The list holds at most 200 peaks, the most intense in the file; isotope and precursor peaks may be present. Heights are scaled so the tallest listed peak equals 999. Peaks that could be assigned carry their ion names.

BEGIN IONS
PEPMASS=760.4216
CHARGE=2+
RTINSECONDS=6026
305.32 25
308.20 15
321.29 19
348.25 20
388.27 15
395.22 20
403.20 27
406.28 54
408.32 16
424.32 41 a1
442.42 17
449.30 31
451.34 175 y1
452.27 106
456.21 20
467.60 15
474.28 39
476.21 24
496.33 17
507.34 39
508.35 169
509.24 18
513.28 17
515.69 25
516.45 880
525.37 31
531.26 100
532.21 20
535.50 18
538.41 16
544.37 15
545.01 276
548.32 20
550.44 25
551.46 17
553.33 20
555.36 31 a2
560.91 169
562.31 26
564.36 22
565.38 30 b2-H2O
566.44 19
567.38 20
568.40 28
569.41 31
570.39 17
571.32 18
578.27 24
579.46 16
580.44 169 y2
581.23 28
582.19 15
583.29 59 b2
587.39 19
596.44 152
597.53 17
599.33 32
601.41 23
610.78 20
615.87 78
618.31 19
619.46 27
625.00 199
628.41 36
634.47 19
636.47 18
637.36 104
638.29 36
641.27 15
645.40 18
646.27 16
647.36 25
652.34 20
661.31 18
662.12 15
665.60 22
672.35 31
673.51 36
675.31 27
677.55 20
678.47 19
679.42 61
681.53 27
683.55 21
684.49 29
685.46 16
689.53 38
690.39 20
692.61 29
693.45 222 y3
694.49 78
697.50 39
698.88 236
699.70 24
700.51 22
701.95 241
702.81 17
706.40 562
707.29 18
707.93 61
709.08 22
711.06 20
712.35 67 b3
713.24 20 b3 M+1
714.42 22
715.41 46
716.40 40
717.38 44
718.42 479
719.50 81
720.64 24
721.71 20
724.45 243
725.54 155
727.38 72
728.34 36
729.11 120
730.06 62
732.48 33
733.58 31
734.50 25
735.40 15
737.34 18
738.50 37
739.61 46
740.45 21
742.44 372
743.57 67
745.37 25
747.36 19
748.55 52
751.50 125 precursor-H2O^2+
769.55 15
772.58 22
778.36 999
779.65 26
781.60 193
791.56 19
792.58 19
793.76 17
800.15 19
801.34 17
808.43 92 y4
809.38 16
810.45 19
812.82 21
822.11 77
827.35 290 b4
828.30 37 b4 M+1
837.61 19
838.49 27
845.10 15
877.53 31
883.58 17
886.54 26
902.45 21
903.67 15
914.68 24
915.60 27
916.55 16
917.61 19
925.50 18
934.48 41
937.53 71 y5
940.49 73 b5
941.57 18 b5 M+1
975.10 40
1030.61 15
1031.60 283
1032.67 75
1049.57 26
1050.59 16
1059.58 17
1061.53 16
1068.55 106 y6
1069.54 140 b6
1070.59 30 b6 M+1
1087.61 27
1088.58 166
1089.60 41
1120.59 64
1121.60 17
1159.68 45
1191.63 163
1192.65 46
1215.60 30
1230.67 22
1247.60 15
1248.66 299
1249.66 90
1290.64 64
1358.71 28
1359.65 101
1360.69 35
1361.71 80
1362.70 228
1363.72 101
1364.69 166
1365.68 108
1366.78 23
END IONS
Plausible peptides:
  [TMTpro]-FMEDIEK[TMTpro] - fairly high
Modified residues: a TMTpro tag on the N-terminus and a TMTpro tag on K7; Calculated monoisotopic mass: 1518.8249 Da; Precursor mass error: +2.5 ppm; Matched intensity: 13%; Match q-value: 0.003; Measured neutral mass: 1518.829 Da

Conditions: Organism: Homo sapiens. Recorded for this sample: strain: HEK293; material: streptavidin pulldown of cell lysate; extract: biotinylated proteins (BASU proximity labelling, streptavidin enrichment); mixed conditions: ZIKV sfRNA-BoxB or control RNA motif, Zika virus or mock infection. Protease: trypsin. The mass spectrometer used was Q Exactive HF, with CID as the fragmentation method. The fragment scans are low resolution (about ±0.5 m/z).